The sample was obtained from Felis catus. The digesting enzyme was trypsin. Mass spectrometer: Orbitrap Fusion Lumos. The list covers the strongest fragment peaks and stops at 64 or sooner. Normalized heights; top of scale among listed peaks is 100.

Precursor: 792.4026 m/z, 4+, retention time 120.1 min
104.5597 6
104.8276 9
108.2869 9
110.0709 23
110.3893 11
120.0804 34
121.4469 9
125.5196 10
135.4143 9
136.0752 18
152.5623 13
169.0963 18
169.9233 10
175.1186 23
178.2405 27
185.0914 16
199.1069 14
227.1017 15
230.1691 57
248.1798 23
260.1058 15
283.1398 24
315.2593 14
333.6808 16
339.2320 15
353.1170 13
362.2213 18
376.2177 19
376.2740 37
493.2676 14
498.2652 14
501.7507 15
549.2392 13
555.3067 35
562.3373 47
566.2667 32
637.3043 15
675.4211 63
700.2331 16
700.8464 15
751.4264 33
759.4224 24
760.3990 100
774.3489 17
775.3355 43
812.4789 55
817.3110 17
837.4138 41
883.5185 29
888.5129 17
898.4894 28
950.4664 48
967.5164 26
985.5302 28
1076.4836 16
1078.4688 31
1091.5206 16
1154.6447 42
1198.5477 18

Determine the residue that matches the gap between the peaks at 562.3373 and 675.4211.
Difference 113.0838, in line with leucine or isoleucine (L/I) (residue mass 113.0841).

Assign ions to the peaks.
* 376.27 = y1
* 562.34 = y3
* 675.42 = y4
* 812.48 = y5
* 883.52 = y6
* 700.85 = y10^2+
* 837.41 = y13^2+
* 950.47 = y15^2+
* 1091.52 = y18^2+
* 555.31 = b3
* 751.43 = b5
* 376.22 = b5^2+
* 898.49 = b6
* 985.53 = b7
* 493.27 = b7^2+
* 967.52 = b7-H2O
* 339.23 = a1
* 169.10 = internal PA
* 185.09 = internal SP
* 199.11 = internal PE-CO
* 227.10 = internal PE
* 283.14 = internal PAN
* 110.07 = immonium H
* 120.08 = immonium F
* 230.17 = whole tag

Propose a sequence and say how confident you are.
[TMT6plex]-HTSPVFSPANPESSVEDC[Carbamidomethyl]LAHLGEK[TMT6plex] [99%]